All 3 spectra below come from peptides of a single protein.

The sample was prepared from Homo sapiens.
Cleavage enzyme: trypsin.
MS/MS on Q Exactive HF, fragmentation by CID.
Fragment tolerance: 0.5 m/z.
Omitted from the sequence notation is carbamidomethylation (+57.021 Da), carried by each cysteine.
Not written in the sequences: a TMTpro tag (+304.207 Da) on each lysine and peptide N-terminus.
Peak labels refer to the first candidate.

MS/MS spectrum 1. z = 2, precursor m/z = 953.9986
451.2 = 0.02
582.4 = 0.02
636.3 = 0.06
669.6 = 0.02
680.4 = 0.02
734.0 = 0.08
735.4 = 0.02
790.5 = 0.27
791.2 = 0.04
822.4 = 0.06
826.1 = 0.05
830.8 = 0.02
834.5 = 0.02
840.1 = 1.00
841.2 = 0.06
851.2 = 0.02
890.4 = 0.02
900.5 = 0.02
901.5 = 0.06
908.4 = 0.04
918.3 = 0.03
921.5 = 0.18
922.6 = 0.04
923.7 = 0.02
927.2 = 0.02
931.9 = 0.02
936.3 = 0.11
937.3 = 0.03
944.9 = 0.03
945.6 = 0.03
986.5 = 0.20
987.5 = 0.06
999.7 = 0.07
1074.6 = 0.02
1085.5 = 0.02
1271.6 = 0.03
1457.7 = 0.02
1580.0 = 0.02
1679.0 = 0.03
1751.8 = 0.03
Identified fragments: 986.5 [y5] | 921.5 [b6] | 822.4 [b5] | 636.3 [b3] | 987.5 [y5 13C] | 922.6 [b6 13C] | 1271.6 [y8] | 944.9 [prec-H2O²⁺] | 1085.5 [y6] | 451.2 [y1] | 582.4 [y2]
Likeliest peptide: TDDSVVPCFMK 0.99

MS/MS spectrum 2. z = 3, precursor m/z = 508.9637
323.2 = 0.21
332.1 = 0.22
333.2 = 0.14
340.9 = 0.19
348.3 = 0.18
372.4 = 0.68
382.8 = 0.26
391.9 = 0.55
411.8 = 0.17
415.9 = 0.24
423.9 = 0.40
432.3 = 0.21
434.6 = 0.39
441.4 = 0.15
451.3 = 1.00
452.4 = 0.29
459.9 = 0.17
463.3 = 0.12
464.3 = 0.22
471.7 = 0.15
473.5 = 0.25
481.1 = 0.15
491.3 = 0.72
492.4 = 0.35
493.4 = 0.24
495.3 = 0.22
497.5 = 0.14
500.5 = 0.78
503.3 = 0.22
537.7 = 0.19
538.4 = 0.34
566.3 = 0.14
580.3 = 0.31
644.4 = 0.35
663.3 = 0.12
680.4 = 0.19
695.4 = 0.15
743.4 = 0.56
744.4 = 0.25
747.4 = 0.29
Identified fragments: 451.3 [y1] | 372.4 [b4²⁺] | 743.4 [b4] | 391.9 [y4²⁺] | 644.4 [b3] | 580.3 [y2] | 452.4 [y1 13C] | 744.4 [b4 13C] | 473.5 [b6²⁺] | 415.9 [b5²⁺] | 348.3 [y3²⁺] | 695.4 [y3] | 441.4 [y5²⁺]
Likeliest peptide: EPLVSDEK 0.99

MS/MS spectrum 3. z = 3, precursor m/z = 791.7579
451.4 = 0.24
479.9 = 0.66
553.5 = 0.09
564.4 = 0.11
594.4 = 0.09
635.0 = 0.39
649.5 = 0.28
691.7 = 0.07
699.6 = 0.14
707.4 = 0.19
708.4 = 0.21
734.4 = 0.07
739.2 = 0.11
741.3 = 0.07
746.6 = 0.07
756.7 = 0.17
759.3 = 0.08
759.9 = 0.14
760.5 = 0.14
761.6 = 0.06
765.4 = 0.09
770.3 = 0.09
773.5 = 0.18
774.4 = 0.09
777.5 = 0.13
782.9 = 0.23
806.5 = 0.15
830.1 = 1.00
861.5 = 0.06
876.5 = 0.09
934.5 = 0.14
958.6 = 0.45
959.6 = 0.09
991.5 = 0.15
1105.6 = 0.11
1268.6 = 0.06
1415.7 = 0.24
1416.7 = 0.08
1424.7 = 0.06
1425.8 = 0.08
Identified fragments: 479.9 [y6²⁺] | 958.6 [y6] | 635.0 [y8²⁺ or b9²⁺] | 1415.7 [b10] | 451.4 [y1] | 782.9 [y11-H2O²⁺] | 708.4 [b10²⁺] | 756.7 [b11²⁺] | 991.5 [b7] | 699.6 [b10-H2O²⁺] | 564.4 [y2] | 1105.6 [y7 or b8] | 959.6 [y6 13C] | 553.5 [b8²⁺ or y7²⁺] | 1416.7 [b10 13C] | 741.3 [y10²⁺] | 691.7 [y9²⁺] | 734.4 [b4] | 746.6 [y4-H2O] | 861.5 [y5]
Likeliest peptide: DSQVGTVNYM(ox)PPEAIK 0.99

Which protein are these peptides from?
Dual specificity protein kinase TTK (TTK, P33981).

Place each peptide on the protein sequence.
TDDSVVPCFMK (288-298), EPLVSDEK (337-344), DSQVGTVNYMPPEAIK (681-696).

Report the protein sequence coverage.
35 of 857 residues; coverage 4%.